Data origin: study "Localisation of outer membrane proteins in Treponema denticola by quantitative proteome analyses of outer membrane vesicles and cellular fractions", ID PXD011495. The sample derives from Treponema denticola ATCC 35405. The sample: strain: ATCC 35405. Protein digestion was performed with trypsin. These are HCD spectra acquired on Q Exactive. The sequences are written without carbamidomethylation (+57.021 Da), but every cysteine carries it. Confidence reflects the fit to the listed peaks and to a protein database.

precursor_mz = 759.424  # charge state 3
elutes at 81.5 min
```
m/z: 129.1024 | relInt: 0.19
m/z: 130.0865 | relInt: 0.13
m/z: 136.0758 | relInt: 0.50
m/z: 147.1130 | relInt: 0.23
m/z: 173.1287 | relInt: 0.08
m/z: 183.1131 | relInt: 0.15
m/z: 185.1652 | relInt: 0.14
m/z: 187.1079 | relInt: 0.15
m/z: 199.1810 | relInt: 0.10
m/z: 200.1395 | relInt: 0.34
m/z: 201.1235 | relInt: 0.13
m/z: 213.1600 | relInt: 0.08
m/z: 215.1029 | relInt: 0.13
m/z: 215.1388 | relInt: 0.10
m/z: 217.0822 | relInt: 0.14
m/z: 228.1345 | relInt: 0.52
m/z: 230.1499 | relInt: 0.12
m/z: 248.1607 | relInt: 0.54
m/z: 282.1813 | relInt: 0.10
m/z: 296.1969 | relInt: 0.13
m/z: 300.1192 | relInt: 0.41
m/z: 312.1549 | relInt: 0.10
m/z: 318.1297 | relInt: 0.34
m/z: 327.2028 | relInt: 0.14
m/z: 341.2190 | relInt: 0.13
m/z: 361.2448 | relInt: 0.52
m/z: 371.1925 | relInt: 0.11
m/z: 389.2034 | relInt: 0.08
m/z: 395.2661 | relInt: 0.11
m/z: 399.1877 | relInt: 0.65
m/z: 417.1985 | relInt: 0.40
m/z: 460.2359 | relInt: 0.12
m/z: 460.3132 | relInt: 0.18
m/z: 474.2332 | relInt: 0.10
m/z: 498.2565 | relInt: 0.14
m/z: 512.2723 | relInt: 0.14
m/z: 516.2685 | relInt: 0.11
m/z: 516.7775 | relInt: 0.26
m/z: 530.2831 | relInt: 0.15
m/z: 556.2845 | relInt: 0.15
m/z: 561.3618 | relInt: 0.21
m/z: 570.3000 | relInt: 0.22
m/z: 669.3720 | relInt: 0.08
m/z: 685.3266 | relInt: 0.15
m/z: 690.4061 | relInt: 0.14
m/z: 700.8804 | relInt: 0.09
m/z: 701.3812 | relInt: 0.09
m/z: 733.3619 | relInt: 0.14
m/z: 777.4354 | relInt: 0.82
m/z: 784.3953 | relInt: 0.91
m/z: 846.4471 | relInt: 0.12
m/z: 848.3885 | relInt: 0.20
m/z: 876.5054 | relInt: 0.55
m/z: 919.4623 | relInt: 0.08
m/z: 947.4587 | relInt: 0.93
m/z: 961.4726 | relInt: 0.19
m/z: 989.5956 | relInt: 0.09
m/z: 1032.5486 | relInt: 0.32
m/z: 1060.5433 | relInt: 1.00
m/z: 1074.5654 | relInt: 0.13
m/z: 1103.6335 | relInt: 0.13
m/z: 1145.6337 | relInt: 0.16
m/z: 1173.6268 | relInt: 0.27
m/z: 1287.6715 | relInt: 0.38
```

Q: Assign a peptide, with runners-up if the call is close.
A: VDANRIDYLLNLVSETVITK
Certainty: 0.99
Competing matches: none

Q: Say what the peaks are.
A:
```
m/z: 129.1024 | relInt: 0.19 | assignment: y1-H2O
m/z: 130.0865 | relInt: 0.13 | assignment: y1-NH3
m/z: 136.0758 | relInt: 0.50 | assignment: immonium Y
m/z: 147.1130 | relInt: 0.23 | assignment: y1
m/z: 173.1287 | relInt: 0.08 | assignment: internal TV-CO
m/z: 183.1131 | relInt: 0.15 | assignment: internal TV-H2O
m/z: 185.1652 | relInt: 0.14 | assignment: internal LV-CO
m/z: 187.1079 | relInt: 0.15 | assignment: a2
m/z: 199.1810 | relInt: 0.10 | assignment: none
m/z: 200.1395 | relInt: 0.34 | assignment: internal LN-CO
m/z: 201.1235 | relInt: 0.13 | assignment: internal TV
m/z: 213.1600 | relInt: 0.08 | assignment: internal LV
m/z: 215.1029 | relInt: 0.13 | assignment: b2
m/z: 215.1388 | relInt: 0.10 | assignment: internal IT
m/z: 217.0822 | relInt: 0.14 | assignment: internal SE
m/z: 228.1345 | relInt: 0.52 | assignment: internal LN
m/z: 230.1499 | relInt: 0.12 | assignment: y2-H2O
m/z: 248.1607 | relInt: 0.54 | assignment: y2
m/z: 282.1813 | relInt: 0.10 | assignment: none
m/z: 296.1969 | relInt: 0.13 | assignment: none
m/z: 300.1192 | relInt: 0.41 | assignment: internal SET-H2O
m/z: 312.1549 | relInt: 0.10 | assignment: none
m/z: 318.1297 | relInt: 0.34 | assignment: internal SET
m/z: 327.2028 | relInt: 0.14 | assignment: internal NLV
m/z: 341.2190 | relInt: 0.13 | assignment: internal LLN
m/z: 361.2448 | relInt: 0.52 | assignment: y3
m/z: 371.1925 | relInt: 0.11 | assignment: none
m/z: 389.2034 | relInt: 0.08 | assignment: none
m/z: 395.2661 | relInt: 0.11 | assignment: none
m/z: 399.1877 | relInt: 0.65 | assignment: none
m/z: 417.1985 | relInt: 0.40 | assignment: internal VSET
m/z: 460.2359 | relInt: 0.12 | assignment: none
m/z: 460.3132 | relInt: 0.18 | assignment: y4
m/z: 474.2332 | relInt: 0.10 | assignment: b8 2+
m/z: 498.2565 | relInt: 0.14 | assignment: none
m/z: 512.2723 | relInt: 0.14 | assignment: none
m/z: 516.2685 | relInt: 0.11 | assignment: none
m/z: 516.7775 | relInt: 0.26 | assignment: none
m/z: 530.2831 | relInt: 0.15 | assignment: none
m/z: 556.2845 | relInt: 0.15 | assignment: b5
m/z: 561.3618 | relInt: 0.21 | assignment: y5
m/z: 570.3000 | relInt: 0.22 | assignment: none
m/z: 669.3720 | relInt: 0.08 | assignment: b6
m/z: 685.3266 | relInt: 0.15 | assignment: none
m/z: 690.4061 | relInt: 0.14 | assignment: y6
m/z: 700.8804 | relInt: 0.09 | assignment: b12 2+
m/z: 701.3812 | relInt: 0.09 | assignment: b12 2+ isotope
m/z: 733.3619 | relInt: 0.14 | assignment: none
m/z: 777.4354 | relInt: 0.82 | assignment: y7
m/z: 784.3953 | relInt: 0.91 | assignment: b7
m/z: 846.4471 | relInt: 0.12 | assignment: none
m/z: 848.3885 | relInt: 0.20 | assignment: none
m/z: 876.5054 | relInt: 0.55 | assignment: y8
m/z: 919.4623 | relInt: 0.08 | assignment: a8
m/z: 947.4587 | relInt: 0.93 | assignment: b8
m/z: 961.4726 | relInt: 0.19 | assignment: none
m/z: 989.5956 | relInt: 0.09 | assignment: y9
m/z: 1032.5486 | relInt: 0.32 | assignment: a9
m/z: 1060.5433 | relInt: 1.00 | assignment: b9
m/z: 1074.5654 | relInt: 0.13 | assignment: none
m/z: 1103.6335 | relInt: 0.13 | assignment: y10
m/z: 1145.6337 | relInt: 0.16 | assignment: a10
m/z: 1173.6268 | relInt: 0.27 | assignment: b10
m/z: 1287.6715 | relInt: 0.38 | assignment: b11
```

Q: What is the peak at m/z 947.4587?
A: m/z 947.4587: b8, the first 8 residues (VDANRIDY), charge 1+.